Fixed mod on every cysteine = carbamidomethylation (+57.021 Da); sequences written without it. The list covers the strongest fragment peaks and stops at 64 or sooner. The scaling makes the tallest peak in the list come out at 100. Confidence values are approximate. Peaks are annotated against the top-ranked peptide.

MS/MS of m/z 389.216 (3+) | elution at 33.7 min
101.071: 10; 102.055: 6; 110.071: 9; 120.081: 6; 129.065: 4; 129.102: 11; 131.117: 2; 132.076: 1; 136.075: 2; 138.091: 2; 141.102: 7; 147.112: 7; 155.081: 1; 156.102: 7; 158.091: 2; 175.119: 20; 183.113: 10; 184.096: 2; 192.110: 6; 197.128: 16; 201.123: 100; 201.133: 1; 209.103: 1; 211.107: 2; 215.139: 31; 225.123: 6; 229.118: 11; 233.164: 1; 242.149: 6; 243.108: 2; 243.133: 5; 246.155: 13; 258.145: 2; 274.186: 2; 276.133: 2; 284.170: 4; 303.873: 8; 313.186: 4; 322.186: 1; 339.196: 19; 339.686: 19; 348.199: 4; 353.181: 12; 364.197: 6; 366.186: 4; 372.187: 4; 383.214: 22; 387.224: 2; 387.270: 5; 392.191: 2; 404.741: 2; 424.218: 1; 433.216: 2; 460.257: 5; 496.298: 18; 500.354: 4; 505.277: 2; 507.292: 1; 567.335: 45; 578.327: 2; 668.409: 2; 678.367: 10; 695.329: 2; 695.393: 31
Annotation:
y1 +R: 175.119
y2 +A: 246.155
y3 +H: 383.214
y3²⁺: 192.110
y4 +L: 496.298
y5 +A: 567.335
y5²⁺: 284.170
y6 +Q: 695.393
y6²⁺: 348.199
y7²⁺ +I: 404.741
b2 +DL: 229.118
y1-NH3: 158.091
y3-NH3: 366.186
y6-NH3: 678.367
y6-NH3²⁺: 339.686
y8-H2O²⁺: 460.257
b2-H2O: 211.107
a2: 201.123
int(HA): 209.103
int(LE-CO): 215.139
int(LE-H2O): 225.123
int(IQ): 242.149
int(LE): 243.133
int(IQA): 313.186
int(ALH): 322.186
immonium Q: 101.071
immonium E: 102.055
immonium H: 110.071
Peptide call: DLEIQALHAR (0.99)
Mods: none
Matched intensity: 71%
Cleavages seen: 8 of 9
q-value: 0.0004
Protein match: Thyroid receptor-interacting protein 11 (TRIP11, Q15643)
Precursor neutral mass: 1164.626 Da
Order taken from the database: D1-L2

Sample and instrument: This one is from Homo sapiens. Experimental condition: material: right atrium biopsy; clinical group: mitral valve regurgitation; fraction: 4. The peptides come from proteins digested with trypsin. Setup: Q Exactive, HCD.